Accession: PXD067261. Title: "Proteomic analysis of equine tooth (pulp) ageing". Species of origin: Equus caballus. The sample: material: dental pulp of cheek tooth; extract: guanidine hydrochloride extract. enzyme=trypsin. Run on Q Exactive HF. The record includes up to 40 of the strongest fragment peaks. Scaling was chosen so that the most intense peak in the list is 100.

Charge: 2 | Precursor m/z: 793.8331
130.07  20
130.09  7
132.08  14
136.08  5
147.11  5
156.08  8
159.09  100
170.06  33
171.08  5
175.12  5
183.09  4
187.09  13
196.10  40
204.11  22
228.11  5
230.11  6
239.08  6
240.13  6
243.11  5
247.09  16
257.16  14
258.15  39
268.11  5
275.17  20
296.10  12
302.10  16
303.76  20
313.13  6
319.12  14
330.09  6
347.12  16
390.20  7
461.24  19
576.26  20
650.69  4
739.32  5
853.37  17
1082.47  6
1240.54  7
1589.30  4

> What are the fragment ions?
159.09 is Imm-W | 258.15 is y2-NH3 | 275.17 is y2 | 576.26 is y5 | 461.24 is y4 | 853.37 is y7 | 347.12 is b2 | 302.10 is internal-DAD | 319.12 is a2 | 257.16 is y2-H2O | 1240.54 is y11 | 390.20 is y3 | 130.09 is y1-NH3 | 1082.47 is y9 | 230.11 is internal-TQ | 739.32 is y6 | 147.11 is y1 | 136.08 is Imm-Y | 243.11 is internal-QN

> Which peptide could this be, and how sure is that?
WC(cam)GTTQNYDADQK (0.99)

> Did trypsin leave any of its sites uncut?
Zero.

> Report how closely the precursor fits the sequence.
The error is +3.1 ppm relative to the theoretical m/z of 793.8306.

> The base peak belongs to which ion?
m/z 159.09 = Imm-W; the immonium ion of tryptophan.